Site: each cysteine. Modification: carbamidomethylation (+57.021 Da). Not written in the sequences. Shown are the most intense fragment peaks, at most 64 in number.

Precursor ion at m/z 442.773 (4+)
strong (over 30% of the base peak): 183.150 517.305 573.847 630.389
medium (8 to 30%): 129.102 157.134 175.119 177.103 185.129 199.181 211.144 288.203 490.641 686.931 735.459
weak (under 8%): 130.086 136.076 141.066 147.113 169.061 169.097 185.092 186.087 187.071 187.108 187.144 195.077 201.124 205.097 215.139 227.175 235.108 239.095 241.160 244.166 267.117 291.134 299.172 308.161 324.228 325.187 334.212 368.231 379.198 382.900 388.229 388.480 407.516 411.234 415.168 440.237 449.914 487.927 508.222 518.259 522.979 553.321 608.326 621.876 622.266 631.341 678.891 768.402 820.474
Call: LANPILIGRPAVLQHR 99%
Elemental formula: C80H138N26O19 | Theoretical neutral mass: 1767.0632 Da | Share of listed intensity explained: 70% | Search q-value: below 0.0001 | Protein match: Malic enzyme (NAD-binding) (maeA, Q0K6Z3) | Location: 485-500 | Species: Cupriavidus necator | Neutral mass: 1767.063 Da | Order not fixed by the main ion series: L1-A2, G8-R9, P10-V12, Q14-H15
Assignments:
ion	m/z
y11++	630.389
y10++	573.847
y9++	517.305
PI-CO internal	183.150
y12++	686.931
a2	157.134
b2	185.129
y13++	735.459
y1	175.119
PI internal	211.144
IL-CO internal	199.181
y13+++	490.641
y13++++	368.231
y7	820.474
NPI internal	325.187
y11-NH3++	621.876
b3	299.172
y3	440.237
AN internal	186.087
IL internal	227.175
PIL internal	324.228
y4	553.321
y10+++	382.900
b4-NH3	379.198
PA internal	169.097

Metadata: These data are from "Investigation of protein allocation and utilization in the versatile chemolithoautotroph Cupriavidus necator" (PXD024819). Sample organism: Cupriavidus necator H16. Conditions of this sample: strain: H16 (DSM 428); genome: GCA_000009285.2; material: whole cells; setting: chemostat steady state; medium: minimal medium, ammonium limitation (fructose carbon source); dilution rate: 0.25 per hour. The enzyme used for digestion was trypsin. These are HCD spectra acquired on Q Exactive HF.